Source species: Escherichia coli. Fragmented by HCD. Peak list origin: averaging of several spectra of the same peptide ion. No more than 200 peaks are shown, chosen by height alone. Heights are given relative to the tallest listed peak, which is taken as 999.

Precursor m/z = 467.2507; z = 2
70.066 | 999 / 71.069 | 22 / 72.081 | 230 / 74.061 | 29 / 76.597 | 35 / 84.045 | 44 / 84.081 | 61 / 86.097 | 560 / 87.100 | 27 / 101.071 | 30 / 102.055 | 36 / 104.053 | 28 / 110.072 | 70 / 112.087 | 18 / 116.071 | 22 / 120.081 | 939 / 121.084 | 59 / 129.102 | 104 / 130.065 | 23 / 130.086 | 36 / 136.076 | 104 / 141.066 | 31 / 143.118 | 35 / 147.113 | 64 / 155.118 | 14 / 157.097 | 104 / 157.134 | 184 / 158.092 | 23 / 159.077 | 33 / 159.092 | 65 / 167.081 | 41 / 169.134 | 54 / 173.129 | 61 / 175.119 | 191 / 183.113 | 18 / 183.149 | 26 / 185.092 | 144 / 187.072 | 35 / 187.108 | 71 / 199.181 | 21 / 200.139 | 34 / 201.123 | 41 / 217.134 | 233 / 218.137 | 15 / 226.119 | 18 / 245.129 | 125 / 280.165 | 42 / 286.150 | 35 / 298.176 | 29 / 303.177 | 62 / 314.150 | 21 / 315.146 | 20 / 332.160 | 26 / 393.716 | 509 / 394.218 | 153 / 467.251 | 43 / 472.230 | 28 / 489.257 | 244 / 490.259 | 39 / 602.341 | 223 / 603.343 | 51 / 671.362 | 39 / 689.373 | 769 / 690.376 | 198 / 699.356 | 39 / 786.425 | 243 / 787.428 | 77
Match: FPSLWQR [confident]
Modifications: none | Elemental formula: C45H64N12O10 | Monoisotopic mass: 932.4868 Da | Intensity explained: 82% | Source protein: Mlc titration factor A (mtfA, P76346) | Order not shown by the fragments: none
Matched peaks: {"70.066": "imm. P", "71.069": "imm. P isotope", "84.045": "imm. Q-NH3", "86.097": "imm. L/I", "87.100": "imm. L/I isotope", "101.071": "imm. Q", "112.087": "imm. R-NH3", "120.081": "imm. F", "121.084": "imm. F isotope", "157.097": "int(PS-CO)", "158.092": "y1-NH3", "159.092": "imm. W", "167.081": "int(PS-H2O)", "173.129": "int(SL-CO)", "175.119": "y1", "183.113": "int(SL-H2O)", "185.092": "int(PS)", "201.123": "int(SL)", "217.134": "a2", "218.137": "a2 isotope", "245.129": "b2", "280.165": "int(PSL-H2O)", "286.150": "y2-NH3", "298.176": "int(PSL)", "303.177": "y2", "314.150": "b3-H2O", "315.146": "int(WQ)", "332.160": "b3", "393.716": "y6++", "394.218": "y6++ isotope", "467.251": "prec++", "472.230": "y3-NH3", "489.257": "y3", "490.259": "y3 isotope", "602.341": "y4", "603.343": "y4 isotope", "671.362": "y5-H2O", "689.373": "y5", "690.376": "y5 isotope", "786.425": "y6", "787.428": "y6 isotope"}